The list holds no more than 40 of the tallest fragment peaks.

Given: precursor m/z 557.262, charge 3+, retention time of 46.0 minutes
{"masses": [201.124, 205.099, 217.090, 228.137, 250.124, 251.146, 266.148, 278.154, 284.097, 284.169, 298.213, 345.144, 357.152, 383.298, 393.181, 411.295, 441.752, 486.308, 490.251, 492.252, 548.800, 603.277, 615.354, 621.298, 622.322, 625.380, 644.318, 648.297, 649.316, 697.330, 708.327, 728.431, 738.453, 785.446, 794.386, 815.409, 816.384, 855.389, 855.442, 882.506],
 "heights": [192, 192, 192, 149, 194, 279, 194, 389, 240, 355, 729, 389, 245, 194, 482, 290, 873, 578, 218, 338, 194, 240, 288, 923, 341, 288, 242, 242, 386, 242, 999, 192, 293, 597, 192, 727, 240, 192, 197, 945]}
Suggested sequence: TKEGDLGNFSEVDMK, probability 0.99
PTMs: none; Molecular formula: C70H112N18O27S; Monoisotopic mass: 1668.7665 Da; Observed mass: 1668.764 Da; Residues the ladder does not order: T1-L6, G7-N8, M14-K15
Labelled peaks:
278.154  y2
393.181  y3
492.252  y4
621.298  y5
708.327  y6
855.389  y7
644.318  b6
603.277  y5-H2O

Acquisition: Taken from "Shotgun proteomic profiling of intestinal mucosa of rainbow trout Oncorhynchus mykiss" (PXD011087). Sampled organism(s): Oncorhynchus mykiss. The sample: material: posterior intestinal mucosa; treatment: Yersinia ruckeri biotype 1 (CSF007-82) bath exposure; time: 3 days post exposure; extract: FASP tryptic digest. Cleavage enzyme: trypsin. Which instrument? TripleTOF 5600.